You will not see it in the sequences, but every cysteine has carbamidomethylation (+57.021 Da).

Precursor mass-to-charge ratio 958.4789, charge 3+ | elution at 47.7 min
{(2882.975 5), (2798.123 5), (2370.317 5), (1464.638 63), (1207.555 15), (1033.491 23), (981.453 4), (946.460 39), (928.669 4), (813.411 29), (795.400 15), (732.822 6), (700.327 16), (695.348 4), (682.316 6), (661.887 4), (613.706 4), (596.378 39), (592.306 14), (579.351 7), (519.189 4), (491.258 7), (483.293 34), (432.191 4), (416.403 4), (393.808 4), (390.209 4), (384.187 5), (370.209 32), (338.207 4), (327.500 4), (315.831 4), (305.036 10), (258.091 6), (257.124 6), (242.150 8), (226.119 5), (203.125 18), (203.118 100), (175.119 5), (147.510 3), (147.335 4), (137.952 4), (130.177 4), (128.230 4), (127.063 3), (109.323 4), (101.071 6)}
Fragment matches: imm Q at 101.07, y1 at 175.12, internal PQ at 226.12, b2 at 242.15, internal QQ at 257.12, internal PC at 258.09, b3 at 370.21, internal PASQ at 384.19, y3 at 390.21, b4 at 483.29, y4 at 491.26, internal PCSSS at 519.19, b5-NH3 at 579.35, y5 at 592.31, b5 at 596.38, y13++ at 732.82, y8 at 946.46, y9 at 1033.49, y11 at 1207.56, y13 at 1464.64
Best match: LQQLLPASQSTQLPCSSSPQETTQSR as its M+1 isotope (prob. 0.90)
PTMs: only the fixed ones
Formula: C118H198N36O45S
Bond coverage: 12 of 25
Species: Homo sapiens
Observed mass: 2872.415 Da (M+1 peak)

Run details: Sample from Homo sapiens. Sample details: strain: U2OS; material: cells; method: Q Exactive HF; fraction: F5. The digest was prepared with trypsin. The experiment used HCD for fragmentation.